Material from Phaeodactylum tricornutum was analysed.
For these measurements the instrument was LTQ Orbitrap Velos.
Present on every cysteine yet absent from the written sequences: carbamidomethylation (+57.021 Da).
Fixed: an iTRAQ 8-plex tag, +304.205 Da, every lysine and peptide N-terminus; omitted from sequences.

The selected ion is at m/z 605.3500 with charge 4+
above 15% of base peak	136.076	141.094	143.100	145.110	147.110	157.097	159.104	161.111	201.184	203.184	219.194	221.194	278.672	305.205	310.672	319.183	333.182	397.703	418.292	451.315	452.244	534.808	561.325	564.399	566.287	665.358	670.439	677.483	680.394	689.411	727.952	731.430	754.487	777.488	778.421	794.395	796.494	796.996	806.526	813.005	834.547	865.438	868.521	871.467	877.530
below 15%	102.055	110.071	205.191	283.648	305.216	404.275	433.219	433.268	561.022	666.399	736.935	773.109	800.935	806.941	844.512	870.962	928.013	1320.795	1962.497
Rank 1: M(+15.99)NVEAVDTKEIIK
Probability: 0.99
Modified residues: oxidation on M1 | Observed mass: 2417.371 Da | Order taken from the database: T8-K9
Matched peaks: 102.055 -> imm E, 305.216 -> whole tag, 451.315 -> y(1), 452.244 -> b(1), 564.399 -> y(2), 566.287 -> b(2), 665.358 -> b(3), 670.439 -> y(6)(2+), 677.483 -> y(3), 727.952 -> y(7)(2+), 777.488 -> y(8)(2+), 778.421 -> internal-DTKE, 794.395 -> b(4), 806.526 -> y(4), 806.941 -> b(9)(2+), 813.005 -> y(9)(2+), 865.438 -> b(5), 868.521 -> y(10)-18(2+), 871.467 -> b(10)(2+), 877.530 -> y(10)(2+), 928.013 -> b(11)(2+)